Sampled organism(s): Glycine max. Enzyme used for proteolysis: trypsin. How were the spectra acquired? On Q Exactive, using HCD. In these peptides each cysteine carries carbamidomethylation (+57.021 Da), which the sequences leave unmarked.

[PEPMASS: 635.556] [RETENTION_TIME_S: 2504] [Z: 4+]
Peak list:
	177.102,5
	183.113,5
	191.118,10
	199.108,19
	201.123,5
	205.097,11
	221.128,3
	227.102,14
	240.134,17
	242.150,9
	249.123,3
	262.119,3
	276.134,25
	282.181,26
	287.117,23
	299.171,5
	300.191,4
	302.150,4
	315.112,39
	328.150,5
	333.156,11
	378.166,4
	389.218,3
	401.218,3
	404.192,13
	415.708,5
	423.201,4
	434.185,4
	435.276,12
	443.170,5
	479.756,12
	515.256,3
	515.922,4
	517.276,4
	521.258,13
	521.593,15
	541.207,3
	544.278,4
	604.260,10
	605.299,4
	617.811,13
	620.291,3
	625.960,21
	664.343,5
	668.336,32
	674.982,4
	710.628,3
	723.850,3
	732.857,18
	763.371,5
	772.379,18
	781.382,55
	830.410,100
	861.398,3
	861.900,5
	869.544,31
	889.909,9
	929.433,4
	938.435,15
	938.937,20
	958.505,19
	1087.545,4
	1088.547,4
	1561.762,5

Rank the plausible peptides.
GAIGFAFPGCPETFEKPQQQSSR (confident, 99%)

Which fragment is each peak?
605.299 = y5+ | 830.410 = y7+ | 415.708 = y7++ | 958.505 = y8+ | 479.756 = y8++ | 1087.545 = y9+ | 544.278 = y9++ | 617.811 = y10++ | 668.336 = y11++ | 732.857 = y12++ | 1561.762 = y13+ | 781.382 = y13++ | 521.258 = y13+++ | 861.398 = y14++ | 889.909 = y15++ | 938.435 = y16++ | 625.960 = y16+++ | 674.982 = y17+++ | 242.150 = b3+ | 299.171 = b4+ | 517.276 = b6+ | 664.343 = b7+ | 723.850 = y12-H2O++ | 772.379 = y13-H2O++ | 929.433 = y16-H2O++ | 177.102 = int GF-CO | 199.108 = int PE-CO | 205.097 = int GF | 221.128 = int TF-CO | 227.102 = int PE | 249.123 = int TF | 276.134 = int GFA | 302.150 = int FPG | 315.112 = int PGC | 328.150 = int PET | 378.166 = int ETF | 389.218 = int AIGF | 423.201 = int GFAF | 541.207 = int PGCPE | 604.260 = int PETFE | 521.593 = y13+++ isotope | 861.900 = y14++ isotope | 938.937 = y16++ isotope | 1088.547 = y9+ isotope

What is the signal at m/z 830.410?
The peak at m/z 830.410 comes from y7+, that is, the last 7 residues (PQQQSSR), charge 1+.

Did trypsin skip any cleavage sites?
Zero missed sites.